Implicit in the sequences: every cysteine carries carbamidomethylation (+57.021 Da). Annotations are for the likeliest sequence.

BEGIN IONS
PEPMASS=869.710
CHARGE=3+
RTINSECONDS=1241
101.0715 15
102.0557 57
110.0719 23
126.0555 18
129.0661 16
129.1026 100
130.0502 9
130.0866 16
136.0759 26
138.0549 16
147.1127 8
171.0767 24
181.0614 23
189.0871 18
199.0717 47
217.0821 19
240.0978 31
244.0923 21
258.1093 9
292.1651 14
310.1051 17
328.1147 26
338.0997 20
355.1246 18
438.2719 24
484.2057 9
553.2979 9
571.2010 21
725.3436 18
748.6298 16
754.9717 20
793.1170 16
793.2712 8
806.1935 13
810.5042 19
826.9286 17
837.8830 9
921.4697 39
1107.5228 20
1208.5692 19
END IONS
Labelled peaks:
- 147.1127: y1
- 438.2719: y3
- 553.2979: y4
- 725.3436: y6
- 921.4697: y8
- 1107.5228: y10
- 1208.5692: y11
- 837.8830: y15++
- 217.0821: b2
- 129.1026: y1-H2O
- 130.0866: y1-NH3
- 199.0717: b2-H2O
- 328.1147: b3-H2O
- 571.2010: b5-H2O
- 102.0557: a1
- 189.0871: a2
- 240.0978: internal EQ-H2O
- 244.0923: internal QD
- 258.1093: internal EQ
- 292.1651: internal YK
- 484.2057: internal PVGDD
- 101.0715: Q immonium
- 110.0719: H immonium
- 136.0759: Y immonium
Sequence: ESEQDVEDSQNHTGEPVGDDYKK selected as M+1
Match confidence: 0.90
Alternatives: none
Elemental formula: C106H160N30O47 | Calculated mass: 2605.1052 Da | Share of listed intensity explained: 69% | Cleavages seen: 9 of 22 | From protein: Uncharacterized protein FAM241A (FAM241A, Q8N8J7) | Protein positions: 48-70 | Organism: Homo sapiens | Order not fixed by the main ion series: E1-S2, E3-D8, S9-H12, G14-E15, P16-V17, G18-D19, Y21-K22

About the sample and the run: Sample origin: Homo sapiens. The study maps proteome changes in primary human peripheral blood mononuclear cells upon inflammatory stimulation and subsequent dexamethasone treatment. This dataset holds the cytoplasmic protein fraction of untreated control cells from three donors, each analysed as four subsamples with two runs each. Sample conditions: material: peripheral blood mononuclear cells; treatment: untreated control; extract: cytoplasmic proteins; method: LC-MS/MS, Q Exactive. Digestion of the proteins employed trypsin. The experiment used HCD for fragmentation.